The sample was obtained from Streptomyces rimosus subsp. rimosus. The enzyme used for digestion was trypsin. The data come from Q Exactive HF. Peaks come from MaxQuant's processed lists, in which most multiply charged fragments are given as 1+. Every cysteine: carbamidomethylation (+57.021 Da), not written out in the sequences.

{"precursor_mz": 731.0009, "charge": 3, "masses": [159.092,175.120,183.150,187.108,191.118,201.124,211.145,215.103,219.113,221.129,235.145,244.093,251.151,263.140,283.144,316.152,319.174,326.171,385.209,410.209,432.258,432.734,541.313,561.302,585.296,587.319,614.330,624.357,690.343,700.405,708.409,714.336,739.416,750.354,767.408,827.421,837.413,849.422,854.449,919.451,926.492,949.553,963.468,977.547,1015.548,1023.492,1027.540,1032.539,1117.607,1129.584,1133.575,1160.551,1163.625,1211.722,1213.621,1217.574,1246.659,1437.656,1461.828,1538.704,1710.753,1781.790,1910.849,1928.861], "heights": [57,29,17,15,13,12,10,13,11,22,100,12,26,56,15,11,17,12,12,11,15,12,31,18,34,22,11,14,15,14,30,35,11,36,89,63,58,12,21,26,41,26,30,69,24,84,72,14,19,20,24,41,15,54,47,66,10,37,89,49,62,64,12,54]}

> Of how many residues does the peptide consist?
19 amino acid residues.

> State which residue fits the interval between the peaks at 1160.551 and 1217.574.
The residue matching the gap of 57.023 is glycine (G), residue mass 57.021.

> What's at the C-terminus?
Arginine [R].

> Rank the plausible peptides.
VYFAGDTGYGHWFEEIGSR
Conf.: firm, 99%

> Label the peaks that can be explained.
159.09 (imm(W)) | 175.12 (y1+) | 191.12 (FA-CO internal) | 219.11 (FA internal) | 235.15 (a2+) | 244.09 (AGD internal) | 263.14 (b2+) | 319.17 (y3+) | 410.21 (b3+) | 432.26 (y4+) | 561.30 (y5+) | 690.34 (y6+) | 837.41 (y7+) | 1023.49 (y8+) | 1160.55 (y9+) | 1217.57 (y10+) | 1437.66 (y12+) | 1538.70 (y13+) | 1710.75 (y15+) | 1781.79 (y16+) | 1910.85 (y17-H2O+) | 1928.86 (y17+)

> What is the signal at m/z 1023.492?
The signal at m/z 1023.492 is annotated y8+: the last 8 residues (WFEEIGSR), charge 1+.

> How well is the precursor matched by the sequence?
Against the calculated m/z of 731.0008, the error is +0.1 ppm.